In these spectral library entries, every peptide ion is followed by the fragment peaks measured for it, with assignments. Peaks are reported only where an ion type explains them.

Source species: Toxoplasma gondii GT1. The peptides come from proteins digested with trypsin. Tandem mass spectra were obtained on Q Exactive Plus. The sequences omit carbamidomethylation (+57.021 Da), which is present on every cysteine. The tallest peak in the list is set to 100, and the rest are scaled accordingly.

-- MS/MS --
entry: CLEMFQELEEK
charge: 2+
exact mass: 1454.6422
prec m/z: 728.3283
#m/z Abund assignment
102.055 3.88 Imm-E
120.081 7.73 Imm-F
129.102 6.45 y1-H2O
130.086 3.93 y1-NH3
133.043 12.92 a1
147.112 6.90 y1
215.139 1.07 int. LE-CO
243.133 5.15 int. LE
246.127 100.00 a2
258.109 3.95 int. QE
258.145 7.35 y2-H2O
261.090 1.24 int. EM
274.121 29.79 b2
276.133 2.82 int. FQ
276.159 5.77 y2
354.167 1.20 int. ELE-H2O
371.191 1.09 int. QEL
372.176 2.78 int. ELE
375.170 2.20 a3
385.151 2.64 b3-H2O
387.186 8.15 y3-H2O
403.164 33.01 b3
405.191 5.65 y3
407.174 3.30 int. MFQ
518.280 11.32 y4
534.205 3.49 b4
536.215 3.52 int. EMFQ
647.331 8.99 y5
719.314 2.21 p-H2O++
757.365 2.80 y6-H2O
758.355 5.64 y6-NH3
775.378 7.50 y6
922.451 20.65 y7
1053.490 19.24 y8
1164.517 6.16 y9-H2O
1182.534 24.95 y9
1295.603 1.13 y10
How sure: 0.99

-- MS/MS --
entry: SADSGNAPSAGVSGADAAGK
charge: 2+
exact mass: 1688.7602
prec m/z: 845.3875
#m/z Abund assignment
131.081 4.15 a2
159.076 5.04 b2
204.133 5.18 y2
259.103 4.40 int. SGN
274.102 5.06 b3
330.141 5.94 int. SGNA
346.207 6.07 y4
400.147 4.80 b5-H2O
515.177 5.79 b6-NH3
532.198 7.51 b6
585.231 7.09 b7-H2O
586.213 19.78 b7-NH3
603.238 23.24 b7
676.328 24.96 y8
832.420 17.14 y10
903.456 8.17 y11
990.491 8.00 y12
1069.536 4.48 y13-H2O
1087.533 100.00 y13
1158.565 8.14 y14
1272.628 5.78 y15
1329.640 7.48 y16
How sure: 0.99

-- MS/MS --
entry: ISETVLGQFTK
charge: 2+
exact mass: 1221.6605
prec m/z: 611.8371
#m/z Abund assignment
86.097 100.00 Imm-L/I
102.055 13.04 Imm-E
120.081 10.39 Imm-F
129.102 10.91 y1-H2O
130.086 4.08 y1-NH3
147.112 10.03 y1
171.114 2.27 int. LG
173.128 16.97 a2
183.112 9.67 b2-H2O
185.165 17.71 int. VL-CO
201.123 14.22 b2
213.160 7.31 int. VL
217.081 2.61 int. SE
248.160 4.32 y2
299.170 2.84 int. LGQ
300.118 8.45 int. SET-H2O
312.156 6.89 b3-H2O
318.129 4.06 int. SET
395.228 4.00 y3
413.202 2.86 b4-H2O
512.266 2.23 b5-H2O
580.308 33.28 y5
693.392 31.52 y6
792.461 14.38 y7
893.503 13.89 y8
1004.533 3.05 y9-H2O
1022.538 11.35 y9
1109.575 15.17 y10
How sure: 0.99